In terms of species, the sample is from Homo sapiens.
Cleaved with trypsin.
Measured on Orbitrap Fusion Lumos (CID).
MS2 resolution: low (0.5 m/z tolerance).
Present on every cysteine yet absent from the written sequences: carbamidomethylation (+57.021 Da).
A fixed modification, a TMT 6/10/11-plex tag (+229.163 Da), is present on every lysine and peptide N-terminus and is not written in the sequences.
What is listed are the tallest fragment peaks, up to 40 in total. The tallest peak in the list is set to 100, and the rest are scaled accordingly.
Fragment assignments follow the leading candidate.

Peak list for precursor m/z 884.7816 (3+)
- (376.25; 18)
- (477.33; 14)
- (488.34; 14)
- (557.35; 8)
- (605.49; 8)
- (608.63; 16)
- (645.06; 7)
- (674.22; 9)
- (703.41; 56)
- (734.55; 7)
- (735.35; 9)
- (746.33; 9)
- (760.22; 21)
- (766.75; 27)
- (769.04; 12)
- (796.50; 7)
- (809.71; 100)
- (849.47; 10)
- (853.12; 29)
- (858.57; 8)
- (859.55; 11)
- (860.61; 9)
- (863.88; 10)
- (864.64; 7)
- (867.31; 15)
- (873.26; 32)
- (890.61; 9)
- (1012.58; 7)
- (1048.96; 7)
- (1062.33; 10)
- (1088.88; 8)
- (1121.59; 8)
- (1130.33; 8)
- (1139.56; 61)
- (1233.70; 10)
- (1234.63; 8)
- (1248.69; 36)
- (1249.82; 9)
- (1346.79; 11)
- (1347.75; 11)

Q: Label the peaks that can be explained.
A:
376.25  y1
477.33  y2
605.49  y3
608.63  b9-18^2
645.06  y9-18^2
674.22  b10^2
734.55  y4
760.22  b5
766.75  b12^2 or y11^2
859.55  b6
1088.88  b17^2
1121.59  y7
1130.33  b18-18^2
1233.70  b9
1234.63  b9 isotope
1346.79  b10
1347.75  b10 isotope

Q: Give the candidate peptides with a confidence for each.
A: CELGAVCTIINAEEEEQTK (prob. 99%)

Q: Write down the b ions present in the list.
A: b5, b6, b9, b10 and b17.

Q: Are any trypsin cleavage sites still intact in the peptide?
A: No missed sites.

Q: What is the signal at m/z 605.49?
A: m/z 605.49 is assigned as y3, that is, the last 3 residues (QTK), charge 1+.

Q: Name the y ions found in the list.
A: y1, y2, y3, y4 and y7.